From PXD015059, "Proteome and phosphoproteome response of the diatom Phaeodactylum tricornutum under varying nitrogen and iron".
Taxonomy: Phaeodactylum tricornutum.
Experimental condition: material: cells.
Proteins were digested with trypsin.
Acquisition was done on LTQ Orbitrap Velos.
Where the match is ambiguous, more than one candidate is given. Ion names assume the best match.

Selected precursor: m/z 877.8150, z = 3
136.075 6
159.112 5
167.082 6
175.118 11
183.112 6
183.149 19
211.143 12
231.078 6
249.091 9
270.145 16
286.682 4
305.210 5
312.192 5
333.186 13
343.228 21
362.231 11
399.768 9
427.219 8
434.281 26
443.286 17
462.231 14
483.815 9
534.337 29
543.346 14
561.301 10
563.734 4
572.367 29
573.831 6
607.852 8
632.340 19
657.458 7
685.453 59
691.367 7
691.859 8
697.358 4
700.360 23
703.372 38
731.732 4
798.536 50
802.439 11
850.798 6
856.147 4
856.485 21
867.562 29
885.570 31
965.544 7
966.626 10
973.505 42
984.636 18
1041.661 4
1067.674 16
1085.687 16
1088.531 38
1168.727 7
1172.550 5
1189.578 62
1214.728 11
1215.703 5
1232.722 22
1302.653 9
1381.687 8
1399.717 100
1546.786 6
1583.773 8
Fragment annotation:
| m/z | ion |
|---|---|
| 1399.717 | y14+ |
| 1189.578 | y12+ |
| 685.453 | b4+ |
| 798.536 | b5+ |
| 973.505 | y10+ |
| 703.372 | y7+ |
| 1088.531 | y11+ |
| 885.570 | b6+ |
| 572.367 | b3+ |
| 867.562 | b6-H2O+ |
| 700.360 | y14++ |
| 1232.722 | b9+ |
| 856.485 | precursor-CH4SO+++ |
| 183.149 | PL-CO internal |
| 632.340 | y6+ |
| 984.636 | b7+ |
| 1067.674 | b8-H2O+ |
| 1085.687 | b8+ |
| 462.231 | y4+ |
| 333.186 | y3+ |
| 211.143 | PL internal |
| 802.439 | y8+ |
| 175.118 | y1+ |
| 362.231 | b1+ |
| 966.626 | b7-H2O+ |
| 561.301 | y5+ |
| 1302.653 | y13+ |
| 249.091 | TM[Oxidation] internal |
| 427.219 | PLTD internal |
| 1381.687 | y14-H2O+ |
| 657.458 | a4+ |
| 1168.727 | b9-CH4SO+ |
| 231.078 | TM[Oxidation]-H2O internal |
| 312.192 | PLT internal |
| 1172.550 | y12-NH3+ |
| 305.210 | whole tag |
Best match: [iTRAQ8plex]-GPLILSVTM[Oxidation]PLTDGNVAAVESAR - 0.99
Modified residues: an iTRAQ 8-plex tag on the N-terminus and oxidation on M9 | Molecular formula: C107[13C]7H195N30[15N]O37S | Calculated monoisotopic mass: 2630.4256 Da | Error: -0.9 ppm | Share of listed intensity explained: 75% | Backbone bonds with an ion: 19 of 22 | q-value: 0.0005 | Precursor neutral mass: 2630.423 Da | Residues the ladder does not order: P2-L3, G14-N15, S21-A22